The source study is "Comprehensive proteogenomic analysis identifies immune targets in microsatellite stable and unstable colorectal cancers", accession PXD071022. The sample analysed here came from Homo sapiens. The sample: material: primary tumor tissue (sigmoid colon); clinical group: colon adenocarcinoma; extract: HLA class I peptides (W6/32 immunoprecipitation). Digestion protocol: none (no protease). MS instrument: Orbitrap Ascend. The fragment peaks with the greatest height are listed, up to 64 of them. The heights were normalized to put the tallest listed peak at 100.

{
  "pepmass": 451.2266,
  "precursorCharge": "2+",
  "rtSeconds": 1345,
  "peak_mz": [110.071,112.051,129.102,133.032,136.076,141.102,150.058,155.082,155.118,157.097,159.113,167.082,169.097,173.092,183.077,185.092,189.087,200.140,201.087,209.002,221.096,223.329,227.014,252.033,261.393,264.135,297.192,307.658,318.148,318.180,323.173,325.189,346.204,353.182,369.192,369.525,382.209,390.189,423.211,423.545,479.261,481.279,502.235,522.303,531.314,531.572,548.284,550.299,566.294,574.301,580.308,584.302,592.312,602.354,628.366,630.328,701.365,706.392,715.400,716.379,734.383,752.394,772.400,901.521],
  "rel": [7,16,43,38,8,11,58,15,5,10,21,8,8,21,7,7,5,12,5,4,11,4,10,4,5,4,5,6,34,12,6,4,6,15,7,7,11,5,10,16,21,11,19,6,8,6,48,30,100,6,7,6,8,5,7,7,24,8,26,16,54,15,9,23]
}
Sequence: EAAKPSPAM
How sure: 99%
Modified residues: none | Chemical formula: C38H64N10O13S | Precursor error: +1.3 ppm | Matched intensity: 50% | Species: Homo sapiens | Residues whose order the peaks leave open: P5-S6
Fragment assignments: {"141.102": "PA-CO internal", "150.058": "y1", "157.097": "PS-CO internal", "167.082": "PS-H2O internal", "169.097": "PA internal", "173.092": "a2", "183.077": "b2-H2O", "185.092": "PS internal", "200.140": "AK internal", "201.087": "b2", "221.096": "y2", "297.192": "AKP internal", "318.148": "y3", "353.182": "PSPA internal", "382.209": "b4-H2O", "479.261": "b5-H2O", "502.235": "y5", "566.294": "b6-H2O", "584.302": "b6", "630.328": "y6", "701.365": "y7", "734.383": "b8-H2O", "752.394": "b8", "772.400": "y8"}